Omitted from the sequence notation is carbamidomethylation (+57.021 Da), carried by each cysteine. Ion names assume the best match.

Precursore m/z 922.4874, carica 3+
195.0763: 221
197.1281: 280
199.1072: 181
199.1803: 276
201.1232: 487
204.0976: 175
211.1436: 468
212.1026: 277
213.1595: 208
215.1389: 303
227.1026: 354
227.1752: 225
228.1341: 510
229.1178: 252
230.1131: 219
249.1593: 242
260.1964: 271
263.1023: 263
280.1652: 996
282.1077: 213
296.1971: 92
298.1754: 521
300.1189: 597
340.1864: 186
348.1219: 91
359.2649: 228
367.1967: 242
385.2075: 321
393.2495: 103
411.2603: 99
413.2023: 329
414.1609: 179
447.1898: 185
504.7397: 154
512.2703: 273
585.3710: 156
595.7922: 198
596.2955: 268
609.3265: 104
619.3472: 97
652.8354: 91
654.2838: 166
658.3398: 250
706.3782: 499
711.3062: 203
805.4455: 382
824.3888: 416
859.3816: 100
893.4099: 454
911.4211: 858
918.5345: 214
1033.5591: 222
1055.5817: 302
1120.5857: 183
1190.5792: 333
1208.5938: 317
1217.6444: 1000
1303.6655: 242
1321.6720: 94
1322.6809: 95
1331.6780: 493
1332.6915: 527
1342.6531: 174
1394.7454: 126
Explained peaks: 260.1964 y2 +LK | 359.2649 y3 +V | 619.3472 y5 +ME | 706.3782 y6 +S | 805.4455 y7 +V | 918.5345 y8 +I | 1033.5591 y9 +D | 1120.5857 y10 +S | 1217.6444 y11 +P | 609.3265 y11^2 | 1331.6780 y12 +N | 654.2838 b7 | 824.3888 b9 +AV | 911.4211 b10 +S | 504.7397 b11^2 +P | 1208.5938 b13 +LS | 1321.6720 b14 +L | 893.4099 b10-18 | 1190.5792 b13-18 | 595.7922 b13-18^2 | 1303.6655 b14-18 | 280.1652 internal-SPL-18 | 282.1077 internal-PSD-18 | 298.1754 internal-SPL | 300.1189 internal-PSD | 348.1219 internal-SME | 385.2075 internal-SPLS | 411.2603 internal-PLSL | 413.2023 internal-PSDI | 414.1609 internal-NPSD | 447.1898 internal-VSME | 512.2703 internal-PSDIV | 596.2955 b13-18^2 13C | 1322.6809 b14 13C | 1332.6915 y12 13C
Possible sequences:
1. LGN(deam)GSHSAVSPLSLINPSDIVSMEVLK, 90%
Formula: C120H201N31O41S | Error: +3.1 ppm | Explained intensity: 63% | Bond coverage: 16 of 26 | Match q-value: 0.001

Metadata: Protein cleavage by trypsin. The instrument in this experiment was Q Exactive; ions were fragmented by HCD.